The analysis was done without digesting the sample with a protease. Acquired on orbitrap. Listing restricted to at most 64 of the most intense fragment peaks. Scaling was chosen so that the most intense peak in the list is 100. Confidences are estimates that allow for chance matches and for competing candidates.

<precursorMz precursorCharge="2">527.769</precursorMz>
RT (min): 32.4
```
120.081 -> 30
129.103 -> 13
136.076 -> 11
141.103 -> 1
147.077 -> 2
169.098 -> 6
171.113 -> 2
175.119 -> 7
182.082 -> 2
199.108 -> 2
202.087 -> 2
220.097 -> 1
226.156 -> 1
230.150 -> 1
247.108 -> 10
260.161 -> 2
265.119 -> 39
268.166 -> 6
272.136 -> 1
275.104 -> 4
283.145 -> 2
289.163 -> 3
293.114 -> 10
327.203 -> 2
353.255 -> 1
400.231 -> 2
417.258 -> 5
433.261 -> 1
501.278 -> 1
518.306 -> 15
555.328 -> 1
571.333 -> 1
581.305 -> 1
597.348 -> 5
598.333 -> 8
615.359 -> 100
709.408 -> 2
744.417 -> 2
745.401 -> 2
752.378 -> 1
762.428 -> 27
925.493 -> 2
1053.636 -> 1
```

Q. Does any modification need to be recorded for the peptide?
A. None to report.

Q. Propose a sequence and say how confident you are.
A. EYFPTKNR 0.99

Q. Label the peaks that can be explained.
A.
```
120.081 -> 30 immonium F
129.103 -> 13 ?
136.076 -> 11 immonium Y
141.103 -> 1 ?
147.077 -> 2 ?
169.098 -> 6 ?
171.113 -> 2 internal-PT-CO
175.119 -> 7 y1
182.082 -> 2 ?
199.108 -> 2 internal-PT
202.087 -> 2 ?
220.097 -> 1 ?
226.156 -> 1 ?
230.150 -> 1 internal-TK
247.108 -> 10 ?
260.161 -> 2 ?
265.119 -> 39 a2
268.166 -> 6 ?
272.136 -> 1 y2-NH3
275.104 -> 4 b2-H2O
283.145 -> 2 ?
289.163 -> 3 y2
293.114 -> 10 b2
327.203 -> 2 internal-PTK
353.255 -> 1 ?
400.231 -> 2 y3-NH3
417.258 -> 5 y3
433.261 -> 1 ?
501.278 -> 1 y4-NH3
518.306 -> 15 y4
555.328 -> 1 ?
571.333 -> 1 ?
581.305 -> 1 ?
597.348 -> 5 y5-H2O
598.333 -> 8 y5-NH3
615.359 -> 100 y5
709.408 -> 2 ?
744.417 -> 2 y6-H2O
745.401 -> 2 y6-NH3
752.378 -> 1 ?
762.428 -> 27 y6
925.493 -> 2 y7
1053.636 -> 1 ?
```

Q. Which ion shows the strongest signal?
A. The peak at m/z 615.359 is y5: the last 5 residues (PTKNR), charge 1+.